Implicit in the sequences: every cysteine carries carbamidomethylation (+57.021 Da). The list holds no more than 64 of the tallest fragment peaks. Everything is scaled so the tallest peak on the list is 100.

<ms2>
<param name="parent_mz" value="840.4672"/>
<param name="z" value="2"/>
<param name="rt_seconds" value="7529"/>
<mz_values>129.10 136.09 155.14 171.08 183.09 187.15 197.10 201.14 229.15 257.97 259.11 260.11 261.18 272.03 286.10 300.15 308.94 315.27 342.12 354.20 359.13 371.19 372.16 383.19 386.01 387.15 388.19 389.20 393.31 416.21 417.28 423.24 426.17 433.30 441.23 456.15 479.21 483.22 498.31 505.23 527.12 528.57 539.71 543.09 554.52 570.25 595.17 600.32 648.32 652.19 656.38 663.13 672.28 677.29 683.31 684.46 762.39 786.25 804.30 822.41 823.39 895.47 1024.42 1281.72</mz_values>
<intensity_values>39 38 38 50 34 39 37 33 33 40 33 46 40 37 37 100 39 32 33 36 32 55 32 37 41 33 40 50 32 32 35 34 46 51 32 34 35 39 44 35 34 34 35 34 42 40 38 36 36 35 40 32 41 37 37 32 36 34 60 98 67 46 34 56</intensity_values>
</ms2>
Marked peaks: {"260.11": "y2 +KL", "895.47": "y7", "1024.42": "y8 +E", "1281.72": "y11 +SAV", "171.08": "b2 +IG", "300.15": "b3 +E", "656.38": "b7"}
Call: IGEVSAVEEFVFLKL
Confidence in the match: 90%
Runners-up: n/a
Formula: C80H126N16O23; Precursor error: +1.0 ppm; Explained intensity: 14%; Bonds covered: 6 of 14; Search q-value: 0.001; From protein: D-3-phosphoglycerate dehydrogenase (LOC101266918, A0A3Q7FY03); Protein positions: 613-627; Observed mass: 1678.920 Da; Residues whose order the peaks leave open: I1-G2, S5-V7, E9-L13, K14-L15

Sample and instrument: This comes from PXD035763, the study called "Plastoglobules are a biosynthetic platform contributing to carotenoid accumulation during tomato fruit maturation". Sampled organism(s): Solanum lycopersicum. Sample details: strain: Micro-Tom; material: fruit plastoglobules. Digestion was done with trypsin. Acquired on Orbitrap Exploris 480. Fragment m/z values are accurate only to about 0.5.